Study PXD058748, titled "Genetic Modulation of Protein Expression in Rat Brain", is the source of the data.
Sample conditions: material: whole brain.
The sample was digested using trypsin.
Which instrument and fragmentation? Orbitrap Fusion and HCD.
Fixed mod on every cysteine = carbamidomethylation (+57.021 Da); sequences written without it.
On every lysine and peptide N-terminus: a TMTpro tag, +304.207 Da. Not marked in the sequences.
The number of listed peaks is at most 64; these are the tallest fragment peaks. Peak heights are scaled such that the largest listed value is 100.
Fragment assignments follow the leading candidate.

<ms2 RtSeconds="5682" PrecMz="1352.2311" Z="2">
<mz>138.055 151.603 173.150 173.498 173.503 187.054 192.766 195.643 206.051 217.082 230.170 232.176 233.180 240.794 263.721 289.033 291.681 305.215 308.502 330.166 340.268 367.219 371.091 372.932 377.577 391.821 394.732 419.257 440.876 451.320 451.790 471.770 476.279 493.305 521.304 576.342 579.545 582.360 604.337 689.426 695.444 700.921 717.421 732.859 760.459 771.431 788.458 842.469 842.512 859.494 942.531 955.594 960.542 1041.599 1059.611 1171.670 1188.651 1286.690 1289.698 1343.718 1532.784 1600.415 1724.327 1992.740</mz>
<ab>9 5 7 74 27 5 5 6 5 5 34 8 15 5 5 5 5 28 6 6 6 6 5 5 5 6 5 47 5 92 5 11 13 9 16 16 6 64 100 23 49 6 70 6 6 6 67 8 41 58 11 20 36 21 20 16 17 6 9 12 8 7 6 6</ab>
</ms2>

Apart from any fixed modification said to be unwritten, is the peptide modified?
Modifications to report: none.

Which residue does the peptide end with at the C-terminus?
That is lysine (K).

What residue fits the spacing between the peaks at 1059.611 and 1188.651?
Taking the difference yields 129.040, in agreement with glutamate (E), residue mass 129.043.

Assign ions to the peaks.
int(SE) = 217.082, intact tag = 305.215, int(TVE) = 330.166, b1 = 419.257, y1 = 451.320, b2 = 476.279, a3 = 576.342, y2 = 582.360, b3 = 604.337, a4 = 689.426, y3 = 695.444, b4 = 717.421, a5 = 760.459, b5-NH3 = 771.431, b5 = 788.458, b6-NH3 = 842.469, y4 = 842.512, b6 = 859.494, b7-H2O = 942.531, y5 = 955.594, b7 = 960.542, b8-H2O = 1041.599, b8 = 1059.611, y7 = 1171.670, b9 = 1188.651, y8 = 1286.690, b10 = 1289.698, y9 = 1343.718, b13 = 1532.784

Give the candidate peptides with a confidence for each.
NGQLAATVETAGDSELFLMK [very high]